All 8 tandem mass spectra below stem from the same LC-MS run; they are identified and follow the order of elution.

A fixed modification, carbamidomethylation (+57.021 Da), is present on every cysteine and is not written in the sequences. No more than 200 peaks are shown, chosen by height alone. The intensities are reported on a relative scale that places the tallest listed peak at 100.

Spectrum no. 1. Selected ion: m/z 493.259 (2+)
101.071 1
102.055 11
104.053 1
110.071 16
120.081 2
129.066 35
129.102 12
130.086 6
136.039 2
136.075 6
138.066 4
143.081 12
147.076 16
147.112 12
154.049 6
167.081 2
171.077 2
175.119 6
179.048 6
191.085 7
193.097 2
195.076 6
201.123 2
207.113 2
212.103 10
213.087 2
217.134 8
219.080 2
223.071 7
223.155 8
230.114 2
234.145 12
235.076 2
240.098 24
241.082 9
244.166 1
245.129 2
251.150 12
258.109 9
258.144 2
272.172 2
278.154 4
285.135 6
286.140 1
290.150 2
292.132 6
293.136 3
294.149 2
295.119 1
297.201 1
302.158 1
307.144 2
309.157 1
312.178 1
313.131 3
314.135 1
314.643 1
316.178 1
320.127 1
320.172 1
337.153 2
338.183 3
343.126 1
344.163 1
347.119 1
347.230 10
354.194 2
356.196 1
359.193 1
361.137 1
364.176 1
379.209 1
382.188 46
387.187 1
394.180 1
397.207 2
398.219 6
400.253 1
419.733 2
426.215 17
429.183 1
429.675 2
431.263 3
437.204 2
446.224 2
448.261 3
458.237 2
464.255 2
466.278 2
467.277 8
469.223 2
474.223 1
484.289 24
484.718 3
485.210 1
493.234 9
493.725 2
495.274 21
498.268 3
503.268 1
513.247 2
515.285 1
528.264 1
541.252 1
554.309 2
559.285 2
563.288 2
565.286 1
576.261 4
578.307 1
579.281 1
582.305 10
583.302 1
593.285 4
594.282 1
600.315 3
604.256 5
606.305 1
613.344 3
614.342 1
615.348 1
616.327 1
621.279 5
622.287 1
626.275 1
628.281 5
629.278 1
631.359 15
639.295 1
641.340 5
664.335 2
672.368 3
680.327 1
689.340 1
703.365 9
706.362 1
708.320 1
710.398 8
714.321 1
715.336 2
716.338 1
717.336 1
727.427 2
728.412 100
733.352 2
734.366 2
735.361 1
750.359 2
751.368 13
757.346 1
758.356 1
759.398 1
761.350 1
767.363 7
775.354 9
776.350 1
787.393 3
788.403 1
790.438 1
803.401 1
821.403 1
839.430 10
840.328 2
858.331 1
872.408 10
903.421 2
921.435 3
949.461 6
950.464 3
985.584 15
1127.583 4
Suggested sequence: EQPFHISK (confidence 0.99)
Ion assignments: imm. Q = 101.071; a1 = 102.055; imm. H = 110.071; imm. F = 120.081; y1-H2O = 129.102; y1-NH3 = 130.086; y1 = 147.112; a2 = 230.114; y2 = 234.145; b2-H2O = 240.098; b2-NH3 = 241.082; b2 = 258.109; y5++ = 316.178; int(HIS-H2O) = 320.172; b3-H2O = 337.153; int(HIS) = 338.183; y3 = 347.230; y6-NH3++ = 356.196; int(PFH) = 382.188; int(FHI) = 398.219; y7-H2O++ = 419.733; y4-H2O = 466.278; y4 = 484.289; b4-NH3 = 485.210; int(PFHI) = 495.274; int(PFHIS) = 582.305; y5-H2O = 613.344; y5-H2O isotope = 614.342; y5-H2O 2nd isotope = 615.348; b5-H2O = 621.279; b5-H2O isotope = 622.287; y5 = 631.359; b5 = 639.295; y6-H2O = 710.398; y6 = 728.412; b6-H2O = 734.366; b7-H2O = 821.403

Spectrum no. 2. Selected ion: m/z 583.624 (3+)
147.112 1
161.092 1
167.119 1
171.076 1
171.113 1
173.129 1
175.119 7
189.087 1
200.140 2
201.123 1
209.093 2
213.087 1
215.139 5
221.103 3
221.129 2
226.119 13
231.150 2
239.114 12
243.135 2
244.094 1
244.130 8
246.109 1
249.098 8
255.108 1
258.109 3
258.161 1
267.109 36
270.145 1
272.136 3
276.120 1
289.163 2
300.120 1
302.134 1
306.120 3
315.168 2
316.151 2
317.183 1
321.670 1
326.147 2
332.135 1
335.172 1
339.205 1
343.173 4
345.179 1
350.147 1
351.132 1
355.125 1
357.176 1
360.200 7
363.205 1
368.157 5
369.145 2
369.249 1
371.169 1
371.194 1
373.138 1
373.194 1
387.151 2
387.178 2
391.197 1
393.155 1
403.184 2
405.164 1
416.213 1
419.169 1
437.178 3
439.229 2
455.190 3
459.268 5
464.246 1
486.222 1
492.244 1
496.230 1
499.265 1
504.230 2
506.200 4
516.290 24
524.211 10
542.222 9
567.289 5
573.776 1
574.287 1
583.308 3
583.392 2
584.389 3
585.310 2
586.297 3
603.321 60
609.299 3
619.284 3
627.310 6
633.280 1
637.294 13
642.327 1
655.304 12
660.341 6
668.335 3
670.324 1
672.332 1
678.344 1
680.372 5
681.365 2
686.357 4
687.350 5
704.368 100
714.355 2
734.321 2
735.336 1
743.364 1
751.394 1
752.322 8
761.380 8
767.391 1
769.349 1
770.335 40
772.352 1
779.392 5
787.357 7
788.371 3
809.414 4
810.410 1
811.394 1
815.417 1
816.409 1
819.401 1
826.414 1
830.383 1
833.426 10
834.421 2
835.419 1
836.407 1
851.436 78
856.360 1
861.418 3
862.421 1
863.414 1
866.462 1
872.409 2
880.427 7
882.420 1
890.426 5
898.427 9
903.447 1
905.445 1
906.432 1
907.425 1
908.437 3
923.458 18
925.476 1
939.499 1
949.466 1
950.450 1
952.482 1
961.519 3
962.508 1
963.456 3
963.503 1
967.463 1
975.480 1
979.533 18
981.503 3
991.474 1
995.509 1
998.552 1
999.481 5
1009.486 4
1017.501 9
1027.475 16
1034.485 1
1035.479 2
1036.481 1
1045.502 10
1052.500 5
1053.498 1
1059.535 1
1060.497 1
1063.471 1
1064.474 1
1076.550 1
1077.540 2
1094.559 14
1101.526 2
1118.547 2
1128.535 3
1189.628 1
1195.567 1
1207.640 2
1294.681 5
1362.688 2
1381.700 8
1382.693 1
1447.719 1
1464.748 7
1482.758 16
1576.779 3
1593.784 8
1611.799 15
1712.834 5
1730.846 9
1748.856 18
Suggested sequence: HETSSLDKFTSGVANR (confidence 0.99)
Ion assignments: int(TS-CO) = 161.092; int(TS-H2O) = 171.076; int(VA) = 171.113; int(SL-CO) = 173.129; y1 = 175.119; int(TS) = 189.087; int(SL) = 201.123; a2 = 239.114; int(DK) = 244.130; int(TSG) = 246.109; b2-H2O = 249.098; int(TSS-H2O) = 258.109; b2 = 267.109; y2-NH3 = 272.136; int(TSS) = 276.120; y2 = 289.163; int(SGVA) = 315.168; int(SLD) = 316.151; y3-NH3 = 343.173; int(TSGV) = 345.179; b3-H2O = 350.147; y3 = 360.200; b3 = 368.157; int(DKF) = 391.197; int(SSLD) = 403.184; int(ETSS) = 405.164; b4-H2O = 437.178; b4 = 455.190; y4 = 459.268; int(DKFT) = 492.244; y5-NH3 = 499.265; y5 = 516.290; b5-H2O = 524.211; b5 = 542.222; b10++ = 573.776; y6-H2O = 585.310; y6-NH3 = 586.297; y6 = 603.321; a6 = 627.310; b6-H2O = 637.294; b6 = 655.304; y7-H2O = 686.357; y7-NH3 = 687.350; y7 = 704.368; b7-H2O = 752.322; b7 = 770.335; y8-H2O = 833.426; y8 = 851.436; b8 = 898.427; y9-H2O = 961.519; y9-NH3 = 962.508; y9 = 979.533; a9 = 1017.501; b9 = 1045.502; y10-H2O = 1076.550; y10-NH3 = 1077.540; y10 = 1094.559; b10-H2O = 1128.535; y11-H2O = 1189.628; y11 = 1207.640; y12 = 1294.681; y13 = 1381.700; y13 isotope = 1382.693; y14-H2O = 1464.748; y14 = 1482.758; y15-H2O = 1593.784; y15 = 1611.799; p = 1748.856

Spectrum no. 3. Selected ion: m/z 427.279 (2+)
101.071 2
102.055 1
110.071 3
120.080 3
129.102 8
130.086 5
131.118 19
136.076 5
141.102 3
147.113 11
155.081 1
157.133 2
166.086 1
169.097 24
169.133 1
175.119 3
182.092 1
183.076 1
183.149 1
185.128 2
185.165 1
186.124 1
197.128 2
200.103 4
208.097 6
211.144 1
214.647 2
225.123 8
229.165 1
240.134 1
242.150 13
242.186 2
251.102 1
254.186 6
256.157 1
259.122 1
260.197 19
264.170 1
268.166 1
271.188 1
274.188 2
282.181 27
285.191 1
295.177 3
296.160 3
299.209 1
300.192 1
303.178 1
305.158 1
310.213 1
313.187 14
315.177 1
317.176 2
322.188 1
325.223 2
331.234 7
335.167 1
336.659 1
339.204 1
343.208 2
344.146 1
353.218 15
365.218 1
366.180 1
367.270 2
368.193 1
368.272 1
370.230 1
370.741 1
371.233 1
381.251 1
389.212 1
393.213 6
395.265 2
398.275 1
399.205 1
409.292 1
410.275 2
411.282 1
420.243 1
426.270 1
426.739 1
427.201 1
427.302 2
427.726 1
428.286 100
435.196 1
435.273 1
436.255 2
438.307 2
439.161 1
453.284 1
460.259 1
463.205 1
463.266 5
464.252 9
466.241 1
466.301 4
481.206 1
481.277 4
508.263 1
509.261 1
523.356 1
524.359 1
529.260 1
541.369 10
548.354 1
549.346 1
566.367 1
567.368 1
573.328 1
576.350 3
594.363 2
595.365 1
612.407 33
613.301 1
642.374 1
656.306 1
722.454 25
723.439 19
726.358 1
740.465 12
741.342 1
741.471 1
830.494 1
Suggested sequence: IQALPAIK (confidence 0.99)
Ion assignments: imm. Q = 101.071; y1-H2O = 129.102; y1-NH3 = 130.086; int(PA-CO) = 141.102; y1 = 147.113; int(AL-CO) = 157.133; int(PA) = 169.097; int(LP-CO) = 183.149; int(AL) = 185.128; int(QA) = 200.103; int(LP) = 211.144; y4++ = 214.647; b2-NH3 = 225.123; b2 = 242.150; y2-H2O = 242.186; y2 = 260.197; y5++ = 271.188; int(ALP) = 282.181; a3 = 285.191; b3-H2O = 295.177; b3-NH3 = 296.160; b3 = 313.187; y3 = 331.234; int(ALPA) = 353.218; int(LPAI) = 395.265; y4-H2O = 410.275; y4-H2O isotope = 411.282; y5 = 541.369; a6 = 566.367; a6 isotope = 567.368; b6-H2O = 576.350; b6 = 594.363; b6 isotope = 595.365; y6 = 612.407; y7-NH3 = 723.439; y7 = 740.465; y7 isotope = 741.471

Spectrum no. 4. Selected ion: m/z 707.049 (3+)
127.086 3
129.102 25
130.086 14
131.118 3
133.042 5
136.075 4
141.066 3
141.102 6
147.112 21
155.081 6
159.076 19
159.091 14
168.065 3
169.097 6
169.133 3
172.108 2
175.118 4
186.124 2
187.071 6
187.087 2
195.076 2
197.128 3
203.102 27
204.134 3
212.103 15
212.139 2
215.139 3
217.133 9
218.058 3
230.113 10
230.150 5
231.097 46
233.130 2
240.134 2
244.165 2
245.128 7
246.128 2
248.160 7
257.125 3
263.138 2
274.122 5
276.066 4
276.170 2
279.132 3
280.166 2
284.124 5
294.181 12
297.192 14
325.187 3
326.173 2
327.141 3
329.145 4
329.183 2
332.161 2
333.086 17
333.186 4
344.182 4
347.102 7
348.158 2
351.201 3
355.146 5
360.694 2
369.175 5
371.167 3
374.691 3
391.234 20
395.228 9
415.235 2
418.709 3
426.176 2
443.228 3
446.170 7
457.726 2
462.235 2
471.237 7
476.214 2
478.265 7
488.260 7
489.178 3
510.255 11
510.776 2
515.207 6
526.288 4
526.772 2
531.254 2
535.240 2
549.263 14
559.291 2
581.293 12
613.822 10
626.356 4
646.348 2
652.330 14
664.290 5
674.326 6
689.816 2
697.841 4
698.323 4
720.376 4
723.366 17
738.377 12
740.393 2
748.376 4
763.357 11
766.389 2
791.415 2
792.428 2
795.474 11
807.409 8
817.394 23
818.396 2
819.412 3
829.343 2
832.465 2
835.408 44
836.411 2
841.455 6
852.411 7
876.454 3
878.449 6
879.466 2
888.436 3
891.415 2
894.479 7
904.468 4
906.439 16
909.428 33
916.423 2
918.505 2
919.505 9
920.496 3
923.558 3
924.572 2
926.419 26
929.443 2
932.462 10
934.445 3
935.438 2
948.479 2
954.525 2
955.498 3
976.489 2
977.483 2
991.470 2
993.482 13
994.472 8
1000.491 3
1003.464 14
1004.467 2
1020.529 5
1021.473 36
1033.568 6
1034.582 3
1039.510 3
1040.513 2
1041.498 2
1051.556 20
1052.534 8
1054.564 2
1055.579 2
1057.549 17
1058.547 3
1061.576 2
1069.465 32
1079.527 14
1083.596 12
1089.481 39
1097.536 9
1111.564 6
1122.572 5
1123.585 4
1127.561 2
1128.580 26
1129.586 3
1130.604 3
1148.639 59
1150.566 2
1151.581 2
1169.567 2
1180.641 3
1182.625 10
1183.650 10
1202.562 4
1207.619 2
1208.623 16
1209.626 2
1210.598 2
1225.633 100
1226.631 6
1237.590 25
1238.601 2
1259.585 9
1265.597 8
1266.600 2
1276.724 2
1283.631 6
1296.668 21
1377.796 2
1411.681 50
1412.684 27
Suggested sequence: EGWAGQLTKPPITNPRPEK (confidence 0.90)
Ion assignments: y1-H2O = 129.102; y1-NH3 = 130.086; y1 = 147.112; a2 = 159.076; imm. W = 159.091; b2 = 187.071; b4-H2O = 426.176; y5 = 626.356; b14-H2O++ = 738.377; y7 = 841.455; y8 = 954.525; y9-H2O = 1033.568; y10 = 1148.639; y11 = 1276.724
Likely interfering peptide: GPGLYYVDSEGTR (2+, m/z 707.34): b2 = 155.081; y1 = 175.118; b3 = 212.103; b4 = 325.187; y3 = 333.186; y5 = 549.263; y6 = 664.290; y7 = 763.357; y8 = 926.419; y9 = 1089.481; y10 = 1202.562; y11 = 1259.585

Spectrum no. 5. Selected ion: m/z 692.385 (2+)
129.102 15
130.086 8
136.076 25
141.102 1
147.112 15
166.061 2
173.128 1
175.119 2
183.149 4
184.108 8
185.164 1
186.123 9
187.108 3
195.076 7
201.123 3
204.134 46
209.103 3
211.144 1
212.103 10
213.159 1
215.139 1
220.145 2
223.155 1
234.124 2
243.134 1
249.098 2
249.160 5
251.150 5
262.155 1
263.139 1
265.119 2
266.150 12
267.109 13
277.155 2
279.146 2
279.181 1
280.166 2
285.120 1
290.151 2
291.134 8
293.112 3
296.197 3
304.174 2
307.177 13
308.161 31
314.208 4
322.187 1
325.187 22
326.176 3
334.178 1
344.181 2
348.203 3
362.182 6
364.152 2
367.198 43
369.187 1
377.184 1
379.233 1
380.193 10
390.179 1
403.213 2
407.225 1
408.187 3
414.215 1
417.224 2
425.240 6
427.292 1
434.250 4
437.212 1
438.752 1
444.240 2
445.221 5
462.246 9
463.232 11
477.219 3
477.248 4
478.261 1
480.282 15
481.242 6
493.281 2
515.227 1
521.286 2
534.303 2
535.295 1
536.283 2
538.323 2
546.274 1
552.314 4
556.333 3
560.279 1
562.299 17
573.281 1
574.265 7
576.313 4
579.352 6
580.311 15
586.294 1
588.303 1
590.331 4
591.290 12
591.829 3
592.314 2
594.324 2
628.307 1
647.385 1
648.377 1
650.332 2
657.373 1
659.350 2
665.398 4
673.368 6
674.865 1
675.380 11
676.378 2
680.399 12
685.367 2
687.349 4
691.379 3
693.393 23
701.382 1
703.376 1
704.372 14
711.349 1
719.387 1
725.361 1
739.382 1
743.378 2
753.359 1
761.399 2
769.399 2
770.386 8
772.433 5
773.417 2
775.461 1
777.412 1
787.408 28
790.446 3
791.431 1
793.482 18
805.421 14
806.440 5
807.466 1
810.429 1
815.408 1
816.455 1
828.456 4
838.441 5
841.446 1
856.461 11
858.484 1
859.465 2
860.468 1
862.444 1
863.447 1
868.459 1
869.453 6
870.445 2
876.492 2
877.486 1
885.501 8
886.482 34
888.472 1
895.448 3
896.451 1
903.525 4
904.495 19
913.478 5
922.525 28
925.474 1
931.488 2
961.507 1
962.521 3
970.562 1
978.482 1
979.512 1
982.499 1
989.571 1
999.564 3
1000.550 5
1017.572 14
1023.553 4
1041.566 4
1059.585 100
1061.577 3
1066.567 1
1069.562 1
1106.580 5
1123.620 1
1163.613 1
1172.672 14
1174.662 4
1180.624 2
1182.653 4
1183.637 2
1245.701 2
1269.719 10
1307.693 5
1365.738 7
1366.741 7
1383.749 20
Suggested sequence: NPIHELTVLYGK (confidence 0.99)
Ion assignments: y1-H2O = 129.102; y1-NH3 = 130.086; imm. Y = 136.076; y1 = 147.112; int(TV-CO) = 173.128; int(PI-CO) = 183.149; a2 = 184.108; int(VL-CO) = 185.164; y2-H2O = 186.123; y2-NH3 = 187.108; b2-NH3 = 195.076; int(TV) = 201.123; y2 = 204.134; int(PI) = 211.144; b2 = 212.103; int(VL) = 213.159; int(LT) = 215.139; int(IH-CO) = 223.155; int(EL) = 243.134; int(HE-H2O) = 249.098; int(LY-CO) = 249.160; int(IH) = 251.150; int(HE) = 267.109; int(LY) = 277.155; int(LTV-H2O) = 296.197; b3-H2O = 307.177; b3-NH3 = 308.161; int(LTV) = 314.208; b3 = 325.187; int(LYG) = 334.178; b6-NH3++ = 344.181; int(PIH) = 348.203; int(IHE-H2O) = 362.182; y3 = 367.198; int(IHE) = 380.193; b7++ = 403.213; int(LTVL) = 427.292; a4 = 434.250; b4-H2O = 444.240; b4-NH3 = 445.221; b4 = 462.246; int(PIHE) = 477.248; y4 = 480.282; int(HELT) = 481.242; int(IHEL) = 493.281; y9-H2O++ = 521.286; b5-H2O = 573.281; b5-NH3 = 574.265; y5 = 579.352; int(PIHEL) = 590.331; b5 = 591.290; a6 = 676.378; y6 = 680.399; b6-NH3 = 687.349; int(PIHELT) = 691.379; b6 = 704.372; b7-H2O = 787.408; y7 = 793.482; b7 = 805.421; a8 = 876.492; b8-H2O = 886.482; b8 = 904.495; y8 = 922.525; b9-H2O = 999.564; b9-NH3 = 1000.550; b9 = 1017.572; y9-H2O = 1041.566; y9 = 1059.585; b10-NH3 = 1163.613; y10 = 1172.672; y11 = 1269.719

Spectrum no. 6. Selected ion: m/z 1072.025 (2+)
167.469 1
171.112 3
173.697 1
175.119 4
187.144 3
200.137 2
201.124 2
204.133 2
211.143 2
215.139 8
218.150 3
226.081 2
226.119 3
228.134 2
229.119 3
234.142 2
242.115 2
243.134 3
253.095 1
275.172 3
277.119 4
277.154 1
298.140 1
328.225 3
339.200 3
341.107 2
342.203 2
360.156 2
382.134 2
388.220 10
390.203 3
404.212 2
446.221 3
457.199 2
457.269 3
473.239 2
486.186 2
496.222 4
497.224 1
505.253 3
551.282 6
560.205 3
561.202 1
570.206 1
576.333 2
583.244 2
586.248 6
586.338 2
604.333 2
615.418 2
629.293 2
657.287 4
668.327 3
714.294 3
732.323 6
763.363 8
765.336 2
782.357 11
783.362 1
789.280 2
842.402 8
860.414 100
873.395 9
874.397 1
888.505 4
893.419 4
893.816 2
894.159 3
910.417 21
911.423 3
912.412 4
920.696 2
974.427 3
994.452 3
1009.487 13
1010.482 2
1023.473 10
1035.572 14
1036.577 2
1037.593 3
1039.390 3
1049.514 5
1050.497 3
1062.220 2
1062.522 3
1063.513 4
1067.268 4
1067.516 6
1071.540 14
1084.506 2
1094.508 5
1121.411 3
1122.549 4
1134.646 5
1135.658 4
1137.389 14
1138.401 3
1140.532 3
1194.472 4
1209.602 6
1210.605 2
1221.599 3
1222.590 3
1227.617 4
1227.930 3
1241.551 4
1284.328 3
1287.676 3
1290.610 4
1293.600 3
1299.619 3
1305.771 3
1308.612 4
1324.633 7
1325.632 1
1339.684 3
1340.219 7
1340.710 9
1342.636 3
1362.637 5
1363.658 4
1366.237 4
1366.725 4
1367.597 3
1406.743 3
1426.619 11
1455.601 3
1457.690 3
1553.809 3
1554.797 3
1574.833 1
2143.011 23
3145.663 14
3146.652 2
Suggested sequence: TLIEFLGQM[Oxidation]AYPPDFEAGK (confidence 0.99)
Ion assignments: a2 = 187.144; y2 = 204.133; b2 = 215.139; y3 = 275.172; b3 = 328.225; int(PDF) = 360.156; int(IEF) = 390.203; y4 = 404.212; b4 = 457.269; y5 = 551.282; int(PPDFE) = 586.248; b5 = 604.333; int(PPDFEA) = 657.287; y7 = 763.363; y8-H2O = 842.402; y8 = 860.414; y9 = 1023.473; b9 = 1049.514; p-NH3++ = 1063.513; y10 = 1094.508; y11 = 1241.551; y13-CH4SO = 1362.637; b12-NH3 = 1363.658; y13 = 1426.619
Likely interfering peptide: GLENDAFTLYEKDDFEDSLVQNYCGLR (3+, m/z 1071.15): b2 = 171.112; y1 = 175.119; y4 = 505.253; y6 = 782.357; y7 = 910.417; y8 = 1009.487; y10 = 1209.602; y11 = 1324.633

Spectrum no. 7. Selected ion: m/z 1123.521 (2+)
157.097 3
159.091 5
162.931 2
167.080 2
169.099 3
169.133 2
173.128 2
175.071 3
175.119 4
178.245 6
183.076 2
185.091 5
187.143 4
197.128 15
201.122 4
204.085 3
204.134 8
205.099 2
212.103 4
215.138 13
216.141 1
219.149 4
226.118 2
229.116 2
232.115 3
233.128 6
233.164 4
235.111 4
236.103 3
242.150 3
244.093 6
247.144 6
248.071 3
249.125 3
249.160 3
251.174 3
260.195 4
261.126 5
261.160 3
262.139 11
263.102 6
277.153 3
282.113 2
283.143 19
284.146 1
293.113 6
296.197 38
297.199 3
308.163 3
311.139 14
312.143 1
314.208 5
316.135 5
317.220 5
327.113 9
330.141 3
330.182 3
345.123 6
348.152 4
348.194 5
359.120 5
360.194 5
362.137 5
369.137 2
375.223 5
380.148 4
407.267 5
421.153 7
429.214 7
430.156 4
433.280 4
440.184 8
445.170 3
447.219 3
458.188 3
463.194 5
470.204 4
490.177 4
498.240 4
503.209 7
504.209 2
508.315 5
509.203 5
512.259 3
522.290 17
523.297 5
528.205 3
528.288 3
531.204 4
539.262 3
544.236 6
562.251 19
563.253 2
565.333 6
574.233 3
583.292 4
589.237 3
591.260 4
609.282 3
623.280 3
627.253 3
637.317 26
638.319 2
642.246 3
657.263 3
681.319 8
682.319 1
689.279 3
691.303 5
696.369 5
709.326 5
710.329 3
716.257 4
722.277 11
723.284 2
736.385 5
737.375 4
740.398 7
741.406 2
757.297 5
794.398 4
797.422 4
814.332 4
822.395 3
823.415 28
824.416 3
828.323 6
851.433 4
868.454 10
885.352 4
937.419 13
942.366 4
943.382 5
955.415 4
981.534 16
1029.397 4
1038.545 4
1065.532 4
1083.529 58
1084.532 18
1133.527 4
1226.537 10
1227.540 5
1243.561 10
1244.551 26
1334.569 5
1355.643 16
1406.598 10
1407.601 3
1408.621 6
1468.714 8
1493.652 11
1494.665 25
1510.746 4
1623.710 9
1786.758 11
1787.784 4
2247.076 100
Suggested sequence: LTVFYESYCPYSVDFIDK (confidence 0.99)
Ion assignments: a2 = 187.143; b2-H2O = 197.128; b2 = 215.138; b2 isotope = 216.141; y2 = 262.139; b3-H2O = 296.197; b3-H2O isotope = 297.199; b3 = 314.208; int(PYS-H2O) = 330.141; int(PYS) = 348.152; y3 = 375.223; int(YCP) = 421.153; int(PYSV) = 447.219; y4 = 522.290; y4 isotope = 523.297; int(PYSVD) = 562.251; int(PYSVD) isotope = 563.253; y5 = 637.317; y5 isotope = 638.319; y6 = 736.385; b7-H2O = 822.395; y7 = 823.415; y7 isotope = 824.416; y9 = 1083.529; y9 isotope = 1084.532; y10-NH3 = 1226.537; y10-NH3 isotope = 1227.540; y10 = 1243.561; y12 = 1493.652

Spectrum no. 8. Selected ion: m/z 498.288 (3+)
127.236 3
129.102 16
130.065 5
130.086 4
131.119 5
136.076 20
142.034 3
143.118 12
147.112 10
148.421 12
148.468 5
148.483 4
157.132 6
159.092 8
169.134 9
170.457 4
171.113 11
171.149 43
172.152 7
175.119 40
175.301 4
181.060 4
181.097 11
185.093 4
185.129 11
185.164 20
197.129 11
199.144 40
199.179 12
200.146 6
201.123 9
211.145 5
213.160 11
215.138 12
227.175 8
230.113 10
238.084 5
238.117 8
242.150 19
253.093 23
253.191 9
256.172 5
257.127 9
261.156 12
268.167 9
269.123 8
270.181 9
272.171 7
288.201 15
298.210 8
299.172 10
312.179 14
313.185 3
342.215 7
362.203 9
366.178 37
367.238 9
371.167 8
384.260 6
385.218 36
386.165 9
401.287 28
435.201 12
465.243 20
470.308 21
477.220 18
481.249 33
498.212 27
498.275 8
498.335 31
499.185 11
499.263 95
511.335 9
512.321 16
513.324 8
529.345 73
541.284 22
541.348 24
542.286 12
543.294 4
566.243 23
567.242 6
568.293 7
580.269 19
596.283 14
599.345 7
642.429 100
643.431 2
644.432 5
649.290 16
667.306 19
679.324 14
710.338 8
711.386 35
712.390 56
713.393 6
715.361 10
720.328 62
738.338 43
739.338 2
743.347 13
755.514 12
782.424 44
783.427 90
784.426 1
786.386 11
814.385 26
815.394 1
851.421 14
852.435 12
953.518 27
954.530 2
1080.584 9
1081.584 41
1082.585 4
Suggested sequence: DHLVDSAILQILR (confidence 0.99)
Ion assignments: y1 = 175.119; b2 = 253.093; y2 = 288.201; int(AIL) = 298.210; b3 = 366.178; y3-NH3 = 384.260; y3 = 401.287; b4 = 465.243; y4-H2O = 511.335; y4-NH3 = 512.321; y4-NH3 isotope = 513.324; y4 = 529.345; b5 = 580.269; y5 = 642.429; y5 isotope = 643.431; b6-H2O = 649.290; b6 = 667.306; b7-H2O = 720.328; b7 = 738.338; b7 isotope = 739.338; y6 = 755.514; b8 = 851.421

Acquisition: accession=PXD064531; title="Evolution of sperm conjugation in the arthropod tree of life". The study traces how sperm conjugation evolved across arthropods and uses comparative proteomics of spermatostyles (sperm conjugate structures) from true bugs to test for molecular convergence with beetles. Spermatostyles pooled from several males were prepared in two replicate samples per species, each split into four gel slices. Proteolysis: trypsin. Spectrometer: Orbitrap Fusion Lumos.